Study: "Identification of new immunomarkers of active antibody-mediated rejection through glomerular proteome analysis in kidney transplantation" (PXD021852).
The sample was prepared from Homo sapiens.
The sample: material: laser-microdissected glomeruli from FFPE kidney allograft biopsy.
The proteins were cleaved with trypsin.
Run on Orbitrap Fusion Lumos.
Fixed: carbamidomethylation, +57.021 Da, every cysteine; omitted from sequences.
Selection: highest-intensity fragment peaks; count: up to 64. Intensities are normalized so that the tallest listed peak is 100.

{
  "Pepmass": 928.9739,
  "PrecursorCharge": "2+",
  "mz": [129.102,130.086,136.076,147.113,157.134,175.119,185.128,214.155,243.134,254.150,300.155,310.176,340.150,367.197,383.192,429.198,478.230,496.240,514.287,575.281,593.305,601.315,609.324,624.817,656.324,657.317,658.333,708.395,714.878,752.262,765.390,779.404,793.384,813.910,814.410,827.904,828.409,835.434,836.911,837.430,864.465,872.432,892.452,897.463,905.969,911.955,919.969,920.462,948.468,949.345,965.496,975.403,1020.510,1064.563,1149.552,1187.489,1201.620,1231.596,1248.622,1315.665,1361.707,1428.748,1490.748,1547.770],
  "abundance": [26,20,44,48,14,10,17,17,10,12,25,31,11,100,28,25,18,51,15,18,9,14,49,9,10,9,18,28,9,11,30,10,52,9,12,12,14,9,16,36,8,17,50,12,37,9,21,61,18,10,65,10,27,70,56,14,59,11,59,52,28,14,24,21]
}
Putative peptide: LAS[Formyl]ELNHVQEVLEGYK
Certainty: highly likely
Elemental formula: C82H129N21O28
Precursor neutral mass: 1855.933 Da
Residues the ladder does not order: none
Labelled peaks:
y(3) 367.197
y(9) 1064.563
y(8) 965.496
precursor-NH3++ 920.462
y(10) 1201.620
b(11) 1248.622
b(10) 1149.552
y(11) 1315.665
b(7) 793.384
y(4) 496.240
b(8) 892.452
y(5) 609.324
y(1) 147.113
immonium Y 136.076
y(7) 837.430
y(2) 310.176
b(14)-H2O++ 765.390
y(6) 708.395
b(12) 1361.707
b(9) 1020.510
y(1)-H2O 129.102
b(3) 300.155
b(4) 429.198
b(13) 1490.748
b(14) 1547.770
precursor-H2O++ 919.969
y(1)-NH3 130.086
y(8)-NH3 948.468
y(11)++ 658.333
y(4)-H2O 478.230
b(10)++ 575.281
b(2) 185.128
y(15)++ 872.432
y(14)++ 836.911
y(12) 1428.748
a(2) 157.134
y(10)++ 601.315
y(14)-H2O++ isotope 828.409
y(14)-H2O++ 827.904
b(11)-NH3 1231.596
int(EL) 243.134
y(13)++ 779.404
b(6) 656.324
y(12)++ 714.878
b(11)++ 624.817